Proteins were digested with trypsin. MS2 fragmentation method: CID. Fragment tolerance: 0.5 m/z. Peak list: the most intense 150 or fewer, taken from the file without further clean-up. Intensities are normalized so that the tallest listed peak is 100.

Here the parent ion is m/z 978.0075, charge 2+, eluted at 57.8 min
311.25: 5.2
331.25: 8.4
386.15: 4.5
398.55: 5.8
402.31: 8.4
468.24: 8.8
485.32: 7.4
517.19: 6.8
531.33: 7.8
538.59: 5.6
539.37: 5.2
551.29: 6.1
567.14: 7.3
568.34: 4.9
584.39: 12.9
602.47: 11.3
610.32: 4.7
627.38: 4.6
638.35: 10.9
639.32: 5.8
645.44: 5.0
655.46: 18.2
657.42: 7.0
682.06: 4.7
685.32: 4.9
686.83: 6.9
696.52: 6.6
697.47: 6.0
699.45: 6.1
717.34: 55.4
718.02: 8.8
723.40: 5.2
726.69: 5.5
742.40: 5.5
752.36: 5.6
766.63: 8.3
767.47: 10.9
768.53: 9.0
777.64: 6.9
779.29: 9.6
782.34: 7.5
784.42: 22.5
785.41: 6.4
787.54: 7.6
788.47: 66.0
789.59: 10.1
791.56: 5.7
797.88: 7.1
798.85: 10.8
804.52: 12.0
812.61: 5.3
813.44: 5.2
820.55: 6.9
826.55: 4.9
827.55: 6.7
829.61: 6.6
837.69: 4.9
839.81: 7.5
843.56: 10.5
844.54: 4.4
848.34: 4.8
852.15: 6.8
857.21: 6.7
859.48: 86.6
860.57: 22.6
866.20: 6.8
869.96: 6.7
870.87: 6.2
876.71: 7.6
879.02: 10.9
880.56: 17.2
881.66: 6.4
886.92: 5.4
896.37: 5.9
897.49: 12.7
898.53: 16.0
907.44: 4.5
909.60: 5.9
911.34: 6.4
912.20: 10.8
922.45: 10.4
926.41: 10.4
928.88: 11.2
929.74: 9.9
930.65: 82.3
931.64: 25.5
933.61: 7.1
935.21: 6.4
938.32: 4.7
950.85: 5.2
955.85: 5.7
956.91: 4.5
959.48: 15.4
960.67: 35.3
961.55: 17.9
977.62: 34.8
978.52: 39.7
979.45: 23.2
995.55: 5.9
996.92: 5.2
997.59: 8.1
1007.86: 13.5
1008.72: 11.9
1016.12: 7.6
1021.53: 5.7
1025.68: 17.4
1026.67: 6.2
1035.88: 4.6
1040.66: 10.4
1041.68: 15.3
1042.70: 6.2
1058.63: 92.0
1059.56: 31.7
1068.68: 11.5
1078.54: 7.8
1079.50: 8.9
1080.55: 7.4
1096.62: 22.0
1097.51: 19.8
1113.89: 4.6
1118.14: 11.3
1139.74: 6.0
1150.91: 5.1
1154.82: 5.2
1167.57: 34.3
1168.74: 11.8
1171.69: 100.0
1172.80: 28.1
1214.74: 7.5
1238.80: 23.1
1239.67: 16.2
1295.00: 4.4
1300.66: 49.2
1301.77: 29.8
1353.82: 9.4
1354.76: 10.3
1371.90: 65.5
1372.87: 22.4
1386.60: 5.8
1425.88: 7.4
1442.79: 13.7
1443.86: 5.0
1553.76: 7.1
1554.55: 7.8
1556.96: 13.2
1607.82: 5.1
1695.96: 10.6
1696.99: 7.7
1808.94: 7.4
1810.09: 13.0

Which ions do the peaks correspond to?
y(3)+ +AIK = 331.25; y(4)+ +A = 402.31; y(5)+ +E = 531.33; y(6)+ +A = 602.47; y(7)+ +D = 717.34; y(8)+ +A = 788.47; y(9)+ +A = 859.48; y(10)+ +A = 930.65; y(11)+ +Q = 1058.63; y(12)+ +L = 1171.69; y(13)+ +E = 1300.66; y(14)+ +A = 1371.90; y(15)+ +A = 1442.79; y(16)+ +N = 1556.96; y(16)++ = 779.29; y(17)++ +E = 843.56; y(18)++ +A = 879.02; b(6)+ = 584.39; b(7)+ +A = 655.46; b(8)+ +E = 784.42; b(9)+ +L = 897.49; b(10)+ +Q = 1025.68; b(11)+ +A = 1096.62; b(12)+ +A = 1167.57; b(13)+ +A = 1238.80; b(16)+ +DAE = 1553.76; b(18)+ +AA = 1695.96; b(19)+ +I = 1808.94; y(7)-H2O+ = 699.45; y(11)-H2O+ = 1040.66; y(14)-NH3+ = 1354.76; b(7)-NH3+ = 638.35; b(8)-NH3+ = 767.47; b(9)-NH3+ = 880.56; b(11)-H2O+ = 1078.54; b(11)-NH3+ = 1079.50; b(17)-NH3+ = 1607.82; a(5)+ = 485.32; a(7)+ = 627.38; a(10)+ = 997.59; b(14)+ or y(14)-H2O+ = 1353.82; b(7)-NH3+ isotope = 639.32; b(8)+ isotope = 785.41; y(8)+ isotope = 789.59; y(9)+ isotope = 860.57; b(9)-NH3+ isotope = 881.66; y(10)+ isotope = 931.64; b(10)+ isotope = 1026.67; y(11)+ isotope = 1059.56; b(11)-NH3+ isotope = 1080.55; b(12)+ isotope = 1168.74; y(12)+ isotope = 1172.80; b(13)+ isotope = 1239.67; y(13)+ isotope = 1301.77; y(14)+ isotope = 1372.87; y(15)+ isotope = 1443.86; b(18)+ isotope = 1696.99

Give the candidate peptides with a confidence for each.
#1 VVAENAAELQAAADAEAAIK, probability 99%

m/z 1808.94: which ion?
Peak at m/z 1808.94, assigned b(19)+: the first 19 residues (VVAENAAELQAAADAEAAI), charge 1+.

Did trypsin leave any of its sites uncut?
It has none.